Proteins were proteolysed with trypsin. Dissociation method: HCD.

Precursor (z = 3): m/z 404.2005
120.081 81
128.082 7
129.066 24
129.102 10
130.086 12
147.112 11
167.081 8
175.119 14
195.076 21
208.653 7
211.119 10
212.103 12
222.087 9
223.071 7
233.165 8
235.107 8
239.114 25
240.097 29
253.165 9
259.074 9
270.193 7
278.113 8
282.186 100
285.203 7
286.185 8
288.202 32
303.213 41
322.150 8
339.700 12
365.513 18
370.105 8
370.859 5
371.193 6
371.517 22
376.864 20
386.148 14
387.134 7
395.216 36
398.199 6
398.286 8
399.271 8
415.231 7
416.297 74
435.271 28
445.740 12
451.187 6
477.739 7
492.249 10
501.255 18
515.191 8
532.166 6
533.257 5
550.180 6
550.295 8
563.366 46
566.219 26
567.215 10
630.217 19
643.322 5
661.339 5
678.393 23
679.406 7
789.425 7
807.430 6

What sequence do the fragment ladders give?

For precursor m/z 404.2005 and charge 3+: neutral mass 1209.580 Da.

For the y series, read from the C-terminus and start from water plus a proton (19.018):
y1 147.112: +128.094 = K
y2 303.213: +156.101 = R
y3 416.297: +113.084 = L/I
y4 563.366: +147.069 = F
y5 678.393: +115.027 = D
y6 807.430: +129.037 = E
Subtract the last y ion from the whole peptide (MH+): 403.16 = a gap (residues unknown)

From these steps alone: <gap 403.16>EDFLRK. I and L are not distinguished.

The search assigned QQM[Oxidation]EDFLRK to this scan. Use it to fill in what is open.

- QQM[Oxidation]: calculated 403.153, observed 403.16
Its calculated mass is 1209.581 Da, and the precursor gives 1209.580.

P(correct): 0.99
Assigned peaks: {"immonium F": 120.08, "y1-H2O": 129.10, "y1-NH3": 130.09, "y1": 147.11, "y3^2": 208.65, "b2-H2O": 239.11, "b2-NH3": 240.10, "internal LR": 270.19, "y4^2": 282.19, "y2-H2O": 285.20, "y2-NH3": 286.19, "y2": 303.21, "y5^2": 339.70, "b3-H2O": 386.15, "b3-NH3": 387.13, "y6-H2O^2": 395.22, "p-H2O^3": 398.20, "y3-H2O": 398.29, "y3-NH3": 399.27, "y3": 416.30, "y7-CH4SO^2": 445.74, "y7^2": 477.74, "b4-H2O": 515.19, "y8-NH3^2": 533.26, "y4": 563.37, "b5-H2O": 630.22, "y5": 678.39, "y6-H2O": 789.43, "y6": 807.43}